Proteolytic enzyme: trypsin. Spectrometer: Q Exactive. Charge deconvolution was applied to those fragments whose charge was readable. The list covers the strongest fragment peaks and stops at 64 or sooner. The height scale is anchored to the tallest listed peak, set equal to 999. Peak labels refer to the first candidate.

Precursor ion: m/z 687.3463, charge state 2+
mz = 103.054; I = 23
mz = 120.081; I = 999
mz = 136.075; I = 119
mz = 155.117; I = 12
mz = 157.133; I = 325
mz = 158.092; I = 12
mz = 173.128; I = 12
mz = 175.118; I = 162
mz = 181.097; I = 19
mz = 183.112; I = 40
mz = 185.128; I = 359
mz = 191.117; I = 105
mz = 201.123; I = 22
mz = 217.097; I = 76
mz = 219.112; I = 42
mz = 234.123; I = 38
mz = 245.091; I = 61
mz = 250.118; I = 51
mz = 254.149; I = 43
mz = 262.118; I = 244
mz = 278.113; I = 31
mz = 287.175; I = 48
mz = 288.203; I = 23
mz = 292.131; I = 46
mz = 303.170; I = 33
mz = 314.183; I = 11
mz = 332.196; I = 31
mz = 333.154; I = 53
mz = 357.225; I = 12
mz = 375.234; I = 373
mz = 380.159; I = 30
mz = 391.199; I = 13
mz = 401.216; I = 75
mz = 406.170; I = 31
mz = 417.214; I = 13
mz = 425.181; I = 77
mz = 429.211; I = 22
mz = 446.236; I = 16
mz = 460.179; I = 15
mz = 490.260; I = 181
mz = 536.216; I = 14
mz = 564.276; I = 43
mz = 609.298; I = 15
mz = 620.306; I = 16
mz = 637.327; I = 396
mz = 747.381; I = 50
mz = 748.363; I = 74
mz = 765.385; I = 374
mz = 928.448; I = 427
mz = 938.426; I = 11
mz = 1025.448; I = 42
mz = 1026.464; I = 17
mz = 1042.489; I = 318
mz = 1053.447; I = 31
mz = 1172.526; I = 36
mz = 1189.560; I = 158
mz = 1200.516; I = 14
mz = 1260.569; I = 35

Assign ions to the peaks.
* 175.118 = y1 +R
* 288.203 = y2 +I
* 375.234 = y3 +S
* 490.260 = y4 +D
* 637.327 = y5 +F
* 765.385 = y6 +Q
* 928.448 = y7 +Y
* 1042.489 = y8 +N
* 1189.560 = y9 +F
* 185.128 = b2 +LA
* 332.196 = b3 +F
* 446.236 = b4 +N
* 609.298 = b5 +Y
* 158.092 = y1-NH3
* 357.225 = y3-H2O
* 620.306 = y5-NH3
* 747.381 = y6-H2O
* 748.363 = y6-NH3
* 1172.526 = y9-NH3
* 314.183 = b3-H2O
* 429.211 = b4-NH3
* 157.133 = a2
* 173.128 = int. SI-CO
* 183.112 = int. SI-H2O
* 191.117 = int. AF-CO
* 201.123 = int. SI
* 219.112 = int. AF
* 234.123 = int. FN-CO
* 250.118 = int. NY-CO
* 262.118 = int. FN
* 278.113 = int. NY
* 333.154 = int. AFN
* 406.170 = int. NYQ
* 425.181 = int. FNY
* 120.081 = F immonium
* 136.075 = Y immonium

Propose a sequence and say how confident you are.
LAFNYQFDSIR (99%)

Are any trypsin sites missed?
No, none.

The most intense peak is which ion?
m/z 120.081, ion F immonium, the immonium ion of phenylalanine.

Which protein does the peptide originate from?
Lipid-binding protein (DASC09_013650, A0AAV5QI27, Saccharomycopsis crataegensis), residues 197 to 207.

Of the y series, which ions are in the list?
y1, y2, y3, y4, y5, y6, y7, y8 and y9.